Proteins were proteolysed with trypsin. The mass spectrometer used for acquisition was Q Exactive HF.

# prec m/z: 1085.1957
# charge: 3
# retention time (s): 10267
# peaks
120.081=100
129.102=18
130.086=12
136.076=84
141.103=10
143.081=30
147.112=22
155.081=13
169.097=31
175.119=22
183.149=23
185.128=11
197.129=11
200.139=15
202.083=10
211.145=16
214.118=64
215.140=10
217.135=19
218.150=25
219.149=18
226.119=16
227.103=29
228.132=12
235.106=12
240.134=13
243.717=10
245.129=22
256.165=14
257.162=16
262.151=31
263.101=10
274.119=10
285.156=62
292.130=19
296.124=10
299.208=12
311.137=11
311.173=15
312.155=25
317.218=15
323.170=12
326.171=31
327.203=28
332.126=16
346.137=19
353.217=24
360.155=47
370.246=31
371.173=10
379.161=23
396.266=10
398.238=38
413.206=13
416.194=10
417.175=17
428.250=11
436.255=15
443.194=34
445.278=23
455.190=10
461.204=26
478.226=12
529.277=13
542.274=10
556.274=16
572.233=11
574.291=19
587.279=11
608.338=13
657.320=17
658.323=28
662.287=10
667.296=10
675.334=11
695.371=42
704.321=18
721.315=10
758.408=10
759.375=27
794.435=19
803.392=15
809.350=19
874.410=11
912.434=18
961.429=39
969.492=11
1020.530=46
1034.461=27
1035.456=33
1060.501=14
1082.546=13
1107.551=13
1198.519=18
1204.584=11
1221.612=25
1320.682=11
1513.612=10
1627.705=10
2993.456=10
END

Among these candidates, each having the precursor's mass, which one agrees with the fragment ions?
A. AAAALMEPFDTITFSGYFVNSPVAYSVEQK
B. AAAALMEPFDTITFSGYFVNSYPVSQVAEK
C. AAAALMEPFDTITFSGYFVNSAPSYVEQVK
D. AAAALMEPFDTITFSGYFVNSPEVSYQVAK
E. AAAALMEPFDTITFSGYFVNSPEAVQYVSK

It is D, AAAALMEPFDTITFSGYFVNSPEVSYQVAK. Matching the b and y ions to the spectrum gives 11 for A, 11 for B, 11 for C, 17 for D and 12 for E.

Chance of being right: 0.99
Fragment matches: 120.081: immonium F, 129.102: y1-H2O+, 130.086: y1-NH3+, 136.076: immonium Y, 143.081: b2+, 147.112: y1+, 200.139: y2-H2O+, 214.118: b3+, 218.150: y2+, 256.165: int(AAL), 257.162: a4+, 274.119: int(FSG-H2O), 285.156: b4+, 292.130: int(FSG), 299.208: y3-H2O+, 317.218: y3+, 326.171: int(PEV), 327.203: int(AAAL), 360.155: int(PFD), 370.246: a5+, 379.161: int(SYQ), 398.238: b5+, 428.250: y4-NH3+, 445.278: y4+, 455.190: int(FSGY), 461.204: int(PFDT), 478.226: int(VSYQ), 529.277: b6+, 608.338: y5+, 658.323: b7+, 675.334: int(PFDTIT), 695.371: y6+, 704.321: int(PEVSYQ), 794.435: y7+, 1020.530: y9+, 1107.551: y10+, 1204.584: y11-NH3+, 1221.612: y11+, 1320.682: y12+